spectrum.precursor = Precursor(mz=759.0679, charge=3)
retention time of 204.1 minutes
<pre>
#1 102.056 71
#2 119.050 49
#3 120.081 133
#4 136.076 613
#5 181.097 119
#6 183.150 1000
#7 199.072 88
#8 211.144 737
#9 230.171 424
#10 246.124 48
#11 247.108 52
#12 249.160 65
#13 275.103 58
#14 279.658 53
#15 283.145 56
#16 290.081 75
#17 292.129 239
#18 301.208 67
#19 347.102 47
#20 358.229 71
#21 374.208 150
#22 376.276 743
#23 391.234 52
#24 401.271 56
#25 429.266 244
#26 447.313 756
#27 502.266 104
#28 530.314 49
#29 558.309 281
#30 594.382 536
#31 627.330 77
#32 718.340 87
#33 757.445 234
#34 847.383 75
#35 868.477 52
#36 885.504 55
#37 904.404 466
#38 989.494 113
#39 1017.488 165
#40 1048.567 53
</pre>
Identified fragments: immonium E at 102.056, immonium F at 120.081, immonium Y at 136.076, int. IP-CO at 183.150, int. IP at 211.144, intact tag at 230.171, int. EC(cam) at 290.081, int. YQ at 292.129, b1 at 301.208, int. C(cam)EG at 347.102, b2 at 358.229, int. PLY at 374.208, y1 at 376.276, a3 at 401.271, b3 at 429.266, y2 at 447.313, int. PLYQ at 502.266, a4 at 530.314, b4 at 558.309, y3 at 594.382, b5 at 718.340, y4 at 757.445, b6 at 847.383, y5-NH3 at 868.477, y5 at 885.504, b7 at 904.404, a8 at 989.494, b8 at 1017.488, y6 at 1048.567
Match: (tmt)-AGAEC(cam)EGIPLYQYFAK(tmt)
Est. probability: 99%
Modifications: a TMT 6/10/11-plex tag on the N-terminus, carbamidomethylation on C5 and a TMT 6/10/11-plex tag on K16 | Precursor error: +2.6 ppm | Matched intensity: 91% | Backbone bonds with an ion: 14 of 15 | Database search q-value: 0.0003 | Taxon: Emiliania huxleyi | Neutral mass: 2274.182 Da

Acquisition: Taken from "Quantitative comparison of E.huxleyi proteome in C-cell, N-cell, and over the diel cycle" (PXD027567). The sample was taken from Emiliania huxleyi. Cells sonicated in SDS buffer, FASP/on-filter tryptic digest, TMT labelling, C18 desalting; nanoLC (EASY-nLC 1000, C18, 4 h gradient) on Q Exactive HF. Enzyme: trypsin. Fragmentation: HCD; instrument: Q Exactive HF.